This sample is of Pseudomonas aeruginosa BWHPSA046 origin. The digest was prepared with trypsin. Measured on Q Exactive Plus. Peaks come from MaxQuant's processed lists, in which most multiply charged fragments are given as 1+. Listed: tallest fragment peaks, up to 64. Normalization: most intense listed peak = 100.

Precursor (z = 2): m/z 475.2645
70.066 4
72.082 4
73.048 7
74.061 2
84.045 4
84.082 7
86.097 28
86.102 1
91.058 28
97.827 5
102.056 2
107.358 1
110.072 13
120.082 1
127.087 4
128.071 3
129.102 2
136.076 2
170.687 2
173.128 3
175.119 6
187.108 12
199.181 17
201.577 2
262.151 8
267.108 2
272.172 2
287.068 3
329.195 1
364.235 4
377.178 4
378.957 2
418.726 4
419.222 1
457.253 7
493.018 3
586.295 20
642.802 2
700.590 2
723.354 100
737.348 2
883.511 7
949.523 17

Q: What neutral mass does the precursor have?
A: 948.514 Da, which is the difference m/z − 1.00728 multiplied by 2.

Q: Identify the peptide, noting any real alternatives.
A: {"LIHEQGPR": "high"}

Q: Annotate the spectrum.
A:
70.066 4 imm(P)
72.082 4 ?
73.048 7 ?
74.061 2 ?
84.045 4 imm(E-H2O)
84.082 7 ?
86.097 28 imm(L/I)
86.102 1 ?
91.058 28 ?
97.827 5 ?
102.056 2 imm(E)
107.358 1 ?
110.072 13 imm(H)
120.082 1 ?
127.087 4 ?
128.071 3 ?
129.102 2 ?
136.076 2 ?
170.687 2 ?
173.128 3 ?
175.119 6 y_1
187.108 12 ?
199.181 17 a_2
201.577 2 ?
262.151 8 ?
267.108 2 int(HE)
272.172 2 y_2
287.068 3 ?
329.195 1 y_3
364.235 4 b_3
377.178 4 ?
378.957 2 ?
418.726 4 y_7++
419.222 1 ?
457.253 7 y_4
493.018 3 ?
586.295 20 y_5
642.802 2 ?
700.590 2 ?
723.354 100 y_6
737.348 2 ?
883.511 7 ?
949.523 17 parent

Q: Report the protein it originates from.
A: Response regulator protein PilR (pilR, Q00934), residues 175 to 182.

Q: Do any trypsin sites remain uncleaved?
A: Missed cleavages: none.